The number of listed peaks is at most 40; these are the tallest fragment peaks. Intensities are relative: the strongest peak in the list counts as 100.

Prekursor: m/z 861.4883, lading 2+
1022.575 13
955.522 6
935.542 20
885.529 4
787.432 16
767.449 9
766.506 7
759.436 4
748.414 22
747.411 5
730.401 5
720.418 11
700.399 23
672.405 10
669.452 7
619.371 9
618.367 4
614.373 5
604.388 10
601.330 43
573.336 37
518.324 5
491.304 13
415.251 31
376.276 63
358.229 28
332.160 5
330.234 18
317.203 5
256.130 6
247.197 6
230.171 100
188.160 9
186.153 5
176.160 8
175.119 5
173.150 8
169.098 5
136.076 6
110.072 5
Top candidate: [+229.1629]-QGWVSPAYLDK[+229.1629], probability 99%
Molecular formula: C75[13C]8H126N16[15N]2O21
Calculated monoisotopic mass: 1720.9554 Da
Error: +3.9 ppm
Cleavages seen: 9 of 10
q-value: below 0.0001
From protein: Obscurin (Obscn, A2AAJ9)
Neutral mass: 1720.962 Da
Ion assignments:
* 136.076 = Imm-Y
* 169.098 = int PA
* 230.171 = cleaved tag
* 256.130 = int SPA
* 330.234 = a1
* 332.160 = int PAY
* 358.229 = b1
* 376.276 = y1
* 415.251 = b2
* 491.304 = y2
* 573.336 = a3
* 601.330 = b3
* 604.388 = y3
* 672.405 = a4
* 700.399 = b4
* 759.436 = a5
* 767.449 = y4
* 787.432 = b5
* 935.542 = y6
* 955.522 = b7
* 1022.575 = y7

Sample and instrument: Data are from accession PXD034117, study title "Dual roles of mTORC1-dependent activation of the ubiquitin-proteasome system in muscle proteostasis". The sample derives from Mus musculus. Proteomics of mouse muscle with chronic mTORC1 stimulation through muscle-specific Tsc1 deletion, with or without PKB/Akt stimulation, compared with controls. The study tests how mTORC1 drives ubiquitin-proteasome system stimulation and muscle atrophy. Conditions of this sample: material: skeletal muscle. Enzyme used for proteolysis: trypsin. The spectra were recorded on Q Exactive HF.